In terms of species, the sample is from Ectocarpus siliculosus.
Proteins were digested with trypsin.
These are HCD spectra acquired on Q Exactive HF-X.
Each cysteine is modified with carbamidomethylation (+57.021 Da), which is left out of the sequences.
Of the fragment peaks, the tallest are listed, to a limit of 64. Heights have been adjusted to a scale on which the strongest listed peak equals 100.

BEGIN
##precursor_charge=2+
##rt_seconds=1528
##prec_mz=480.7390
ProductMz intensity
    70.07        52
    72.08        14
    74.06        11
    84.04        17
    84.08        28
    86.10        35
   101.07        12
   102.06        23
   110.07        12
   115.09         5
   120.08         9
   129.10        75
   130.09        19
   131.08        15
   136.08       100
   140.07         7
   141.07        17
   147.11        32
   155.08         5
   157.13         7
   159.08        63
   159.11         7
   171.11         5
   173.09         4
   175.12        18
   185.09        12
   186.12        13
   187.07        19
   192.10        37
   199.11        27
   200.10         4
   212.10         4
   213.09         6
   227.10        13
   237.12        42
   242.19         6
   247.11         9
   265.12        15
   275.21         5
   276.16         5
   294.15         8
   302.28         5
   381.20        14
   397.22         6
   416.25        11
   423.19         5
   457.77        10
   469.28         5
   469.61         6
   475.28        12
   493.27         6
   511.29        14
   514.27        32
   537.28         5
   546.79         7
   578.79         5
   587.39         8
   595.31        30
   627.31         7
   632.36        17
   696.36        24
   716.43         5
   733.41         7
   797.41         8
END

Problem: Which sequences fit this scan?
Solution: YTTSTM[Oxidation]LK
Assignment confidence: 99%

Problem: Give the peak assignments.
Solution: 147.11 (y1); 595.31 (y5); 696.36 (y6); 797.41 (y7); 265.12 (b2); 129.10 (y1-H2O); 130.09 (y1-NH3); 242.19 (y2-H2O); 632.36 (y6-CH4SO); 733.41 (y7-CH4SO); 247.11 (b2-H2O); 237.12 (a2); 74.06 (Imm-T); 84.08 (Imm-K-NH3); 86.10 (Imm-L/I); 136.08 (Imm-Y)

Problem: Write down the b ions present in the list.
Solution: b2.

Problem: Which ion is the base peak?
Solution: m/z 136.08 is due to Imm-Y, that is, the immonium ion of tyrosine.

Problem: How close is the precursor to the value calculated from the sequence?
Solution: Calculation gives m/z 480.7390, hence an error of +0.1 ppm.